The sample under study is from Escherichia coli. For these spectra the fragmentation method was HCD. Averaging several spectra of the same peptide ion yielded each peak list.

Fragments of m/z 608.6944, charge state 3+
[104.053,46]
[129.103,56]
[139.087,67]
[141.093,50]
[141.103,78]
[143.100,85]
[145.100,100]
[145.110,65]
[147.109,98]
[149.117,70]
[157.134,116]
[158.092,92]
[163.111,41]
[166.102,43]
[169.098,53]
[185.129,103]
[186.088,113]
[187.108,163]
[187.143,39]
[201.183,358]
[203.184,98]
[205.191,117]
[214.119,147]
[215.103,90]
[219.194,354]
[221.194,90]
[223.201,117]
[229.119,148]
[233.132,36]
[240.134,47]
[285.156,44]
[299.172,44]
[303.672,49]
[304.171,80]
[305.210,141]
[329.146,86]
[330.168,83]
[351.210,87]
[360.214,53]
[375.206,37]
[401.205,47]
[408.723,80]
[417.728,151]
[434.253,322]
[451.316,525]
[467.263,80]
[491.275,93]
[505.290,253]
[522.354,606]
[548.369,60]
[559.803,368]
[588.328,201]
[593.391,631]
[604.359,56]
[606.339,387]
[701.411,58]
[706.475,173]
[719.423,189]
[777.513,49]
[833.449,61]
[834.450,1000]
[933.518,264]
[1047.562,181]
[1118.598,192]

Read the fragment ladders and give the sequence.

From precursor m/z 608.6944 and charge 3+, the neutral mass comes to 1823.061 Da.

The y-ion series, read from the C-terminus, with a start of 19.018 (water plus a proton):
y1 451.316: +432.298 = K(+304.21)
y2 522.354: +71.038 = A
y3 593.391: +71.037 = A
y4 706.475: +113.084 = L/I
y5 777.513: +71.038 = A
Remainder from the last y ion to MH+: 1046.56 = residues not identified by this step

b ladder from the N-terminus, baseline proton = 1.007:
b1 434.253: +433.246 = E with the terminal +304.21
b2 505.290: +71.037 = A
b3 606.339: +101.049 = T
b4 719.423: +113.084 = L/I
b5 834.450: +115.027 = D
b6 933.518: +99.068 = V
b7 1047.562: +114.044 = N
b8 1118.598: +71.036 = A

The matched sequence, [+304.2054]-EATIDVNALAAK[+304.2054], has a theoretical mass of 1823.061 Da. The masses do not tell L from I, so that choice is not read from the ladders.

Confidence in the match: secure
Assigned peaks: y1 +K[+304.2054] at 451.316, y2 +A at 522.354, y3 +A at 593.391, y4 +L at 706.475, y5 +A at 777.513, b1 +[+304.2054]-E at 434.253, b2 +A at 505.290, b3 +T at 606.339, b4 +I at 719.423, b5 +D at 834.450, b6 +V at 933.518, b7 +N at 1047.562, b8 +A at 1118.598, b3-H2O at 588.328, b4-H2O at 701.411, internal AL-CO at 157.134, internal NA-CO at 158.092, internal AL at 185.129, internal NA at 186.088, internal DV-CO at 187.108, internal VN at 214.119, internal DV at 215.103, internal ID at 229.119, internal VNA at 285.156, internal NAL at 299.172, internal DVN at 329.146, internal TID at 330.168, internal ATID at 401.205, cleaved tag at 305.210